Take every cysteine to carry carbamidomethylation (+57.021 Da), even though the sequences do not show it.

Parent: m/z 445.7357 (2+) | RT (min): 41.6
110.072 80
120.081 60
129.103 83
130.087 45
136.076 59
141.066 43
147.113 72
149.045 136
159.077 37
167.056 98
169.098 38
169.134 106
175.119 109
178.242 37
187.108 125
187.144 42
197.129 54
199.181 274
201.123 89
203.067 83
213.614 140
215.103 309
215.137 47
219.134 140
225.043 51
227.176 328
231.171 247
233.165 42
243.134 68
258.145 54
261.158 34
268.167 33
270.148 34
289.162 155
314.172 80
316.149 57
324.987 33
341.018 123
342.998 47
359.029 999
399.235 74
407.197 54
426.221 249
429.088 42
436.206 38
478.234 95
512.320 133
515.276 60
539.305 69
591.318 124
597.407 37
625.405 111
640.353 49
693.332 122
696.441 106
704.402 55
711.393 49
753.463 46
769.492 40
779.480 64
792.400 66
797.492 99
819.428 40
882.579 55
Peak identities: y1-H2O+ = 129.103 | y1-NH3+ = 130.087 | y1+ = 147.113 | a2+ = 159.077 | y2-H2O+ = 258.145 | y3+ = 407.197 | y4+ = 478.234 | y5+ = 591.318 | y6+ = 704.402 | y7+ = 819.428
Plausible peptides:
1. ADILAMEK (90%)
Modified residues: none | Elemental formula: C38H67N9O13S | Monoisotopic mass: 889.4579 Da | Neutral mass: 889.457 Da
Probable co-eluting peptide: RLELLATIHGGR, charge 3, m/z 445.93; its peaks: y1+ = 175.119 | y3+ = 289.162 | b3+ = 399.235 | y4+ = 426.221 | b4+ = 512.320 | y5+ = 539.305 | b5+ = 625.405 | y6+ = 640.353 | b6+ = 696.441 | y7+ = 711.393 | b7+ = 797.492

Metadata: The sample analysed here came from Moorella thermoacetica ATCC 39073. Sample conditions: strain: ATCC 39073. Peptides were produced with trypsin as the protease. The instrument was Orbitrap Fusion Lumos, and the fragmentation method was HCD.